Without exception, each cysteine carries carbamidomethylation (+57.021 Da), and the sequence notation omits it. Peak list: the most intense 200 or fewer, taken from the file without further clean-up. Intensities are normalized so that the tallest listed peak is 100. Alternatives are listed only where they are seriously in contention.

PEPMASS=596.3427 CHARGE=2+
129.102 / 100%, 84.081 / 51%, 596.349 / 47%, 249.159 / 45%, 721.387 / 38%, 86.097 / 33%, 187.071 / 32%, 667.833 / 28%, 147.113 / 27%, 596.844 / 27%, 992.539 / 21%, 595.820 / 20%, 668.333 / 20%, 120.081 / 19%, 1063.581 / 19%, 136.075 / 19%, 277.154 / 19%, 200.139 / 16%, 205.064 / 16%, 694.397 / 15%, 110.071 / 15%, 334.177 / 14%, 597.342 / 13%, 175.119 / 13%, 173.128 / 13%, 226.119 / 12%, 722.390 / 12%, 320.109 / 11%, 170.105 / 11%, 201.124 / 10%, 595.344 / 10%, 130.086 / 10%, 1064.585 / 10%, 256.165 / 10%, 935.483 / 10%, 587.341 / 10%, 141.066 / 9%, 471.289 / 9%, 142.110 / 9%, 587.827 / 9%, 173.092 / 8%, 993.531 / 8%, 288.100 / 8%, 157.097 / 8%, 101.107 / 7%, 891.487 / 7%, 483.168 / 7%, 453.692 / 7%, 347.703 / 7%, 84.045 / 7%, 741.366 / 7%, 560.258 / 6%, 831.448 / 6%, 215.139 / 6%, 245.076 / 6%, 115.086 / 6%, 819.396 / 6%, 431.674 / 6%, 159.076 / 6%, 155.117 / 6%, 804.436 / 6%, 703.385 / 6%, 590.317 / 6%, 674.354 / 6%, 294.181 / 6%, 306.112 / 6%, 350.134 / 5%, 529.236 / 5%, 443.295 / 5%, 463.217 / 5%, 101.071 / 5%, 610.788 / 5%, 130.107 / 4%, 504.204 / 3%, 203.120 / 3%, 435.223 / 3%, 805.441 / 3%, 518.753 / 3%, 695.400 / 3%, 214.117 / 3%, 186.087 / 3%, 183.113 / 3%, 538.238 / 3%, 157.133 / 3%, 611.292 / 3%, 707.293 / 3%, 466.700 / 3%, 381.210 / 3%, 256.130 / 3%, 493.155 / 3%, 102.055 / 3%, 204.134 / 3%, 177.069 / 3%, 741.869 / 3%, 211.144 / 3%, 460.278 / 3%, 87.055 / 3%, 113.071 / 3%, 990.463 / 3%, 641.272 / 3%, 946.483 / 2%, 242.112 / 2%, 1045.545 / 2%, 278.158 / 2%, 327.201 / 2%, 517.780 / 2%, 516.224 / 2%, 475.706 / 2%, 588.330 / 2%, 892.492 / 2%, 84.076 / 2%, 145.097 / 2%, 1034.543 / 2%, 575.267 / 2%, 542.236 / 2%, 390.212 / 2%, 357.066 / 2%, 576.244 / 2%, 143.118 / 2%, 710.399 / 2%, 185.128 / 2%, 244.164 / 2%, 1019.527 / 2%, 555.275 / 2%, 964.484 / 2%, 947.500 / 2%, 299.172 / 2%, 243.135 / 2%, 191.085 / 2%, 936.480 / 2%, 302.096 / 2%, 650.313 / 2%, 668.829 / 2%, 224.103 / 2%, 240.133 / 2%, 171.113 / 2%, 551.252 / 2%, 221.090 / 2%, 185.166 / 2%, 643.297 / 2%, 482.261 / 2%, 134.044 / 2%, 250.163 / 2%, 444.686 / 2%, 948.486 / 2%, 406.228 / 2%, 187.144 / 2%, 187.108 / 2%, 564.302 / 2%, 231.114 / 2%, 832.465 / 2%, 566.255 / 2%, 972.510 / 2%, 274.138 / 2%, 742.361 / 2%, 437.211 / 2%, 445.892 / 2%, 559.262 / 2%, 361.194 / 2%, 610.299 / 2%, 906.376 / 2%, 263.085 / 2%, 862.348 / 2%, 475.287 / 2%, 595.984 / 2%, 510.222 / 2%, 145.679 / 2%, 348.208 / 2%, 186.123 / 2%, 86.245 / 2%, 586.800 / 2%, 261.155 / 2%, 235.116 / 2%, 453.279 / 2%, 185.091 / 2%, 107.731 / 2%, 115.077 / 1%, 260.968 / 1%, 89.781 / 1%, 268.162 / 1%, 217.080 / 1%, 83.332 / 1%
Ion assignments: y1 +K = 147.113; y2 +F = 294.181; y3 +S = 381.210; y4 +T = 482.261; y7 +PAA = 721.387; y7++ = 361.194; y9 +GL = 891.487; y10 +T = 992.539; y11 +A = 1063.581; b2 +KA = 200.139; b5 +TGL = 471.289; y1-H2O = 129.102; y1-NH3 = 130.086; y2-NH3 = 277.154; b2-NH3 = 183.113; b5-H2O = 453.279; a1 = 101.107; a5 = 443.295; p-NH3++ = 587.827; int PAA = 240.133; int GLP = 268.162; imm. K-NH3 = 84.081; imm. L/I = 86.097; imm. F = 120.081; y1-H2O M+1 = 130.107; y2-NH3 M+1 = 278.158; p-NH3++ M+1 = 588.330; y7 M+1 = 722.390; y9 M+1 = 892.492; y11 M+1 = 1064.585
Assignment: KATGLPAATSFK
Estimated probability: 99%
Could also be: n/a
Calculated mass: 1190.6659 Da | Precursor error: +4.1 ppm | Precursor neutral mass: 1190.671 Da | Residues the ladder does not order: G4-L5, P6-A8

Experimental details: The proteins had been digested by trypsin.